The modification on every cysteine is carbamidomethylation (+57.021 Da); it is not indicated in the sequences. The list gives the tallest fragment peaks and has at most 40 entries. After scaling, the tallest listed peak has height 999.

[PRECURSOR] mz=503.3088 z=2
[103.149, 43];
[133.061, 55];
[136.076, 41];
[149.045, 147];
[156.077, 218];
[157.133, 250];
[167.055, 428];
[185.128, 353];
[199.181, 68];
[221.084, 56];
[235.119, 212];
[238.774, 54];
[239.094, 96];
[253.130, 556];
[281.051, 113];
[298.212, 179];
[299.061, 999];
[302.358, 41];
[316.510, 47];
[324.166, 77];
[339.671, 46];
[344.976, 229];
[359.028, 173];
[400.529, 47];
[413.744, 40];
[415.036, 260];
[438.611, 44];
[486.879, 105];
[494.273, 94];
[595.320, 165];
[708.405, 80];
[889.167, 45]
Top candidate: LALLTGLAPH - 99%
Modifications: none | Calculated mass: 1004.6019 Da | Error: +1.2 ppm | Matched intensity: 41% | Bond coverage: 7 of 9 | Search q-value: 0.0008 | Source protein: Alkyl hydroperoxide reductase Rv2159c (Rv2159c, O06218)
Marked peaks:
- y1+, 156.077
- a2+, 157.133
- b2+, 185.128
- y2-H2O+, 235.119
- y2+, 253.130
- b3+, 298.212
- y3+, 324.166
- y5+, 494.273
- y6+, 595.320
- y7+, 708.405

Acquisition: The study covers Homo sapiens and Mycobacterium tuberculosis H37Rv. Recorded for this sample: material: exhaled breath condensate; extract: total protein, trypsin digest. The digesting enzyme was trypsin. MS instrument: Q Exactive HF-X.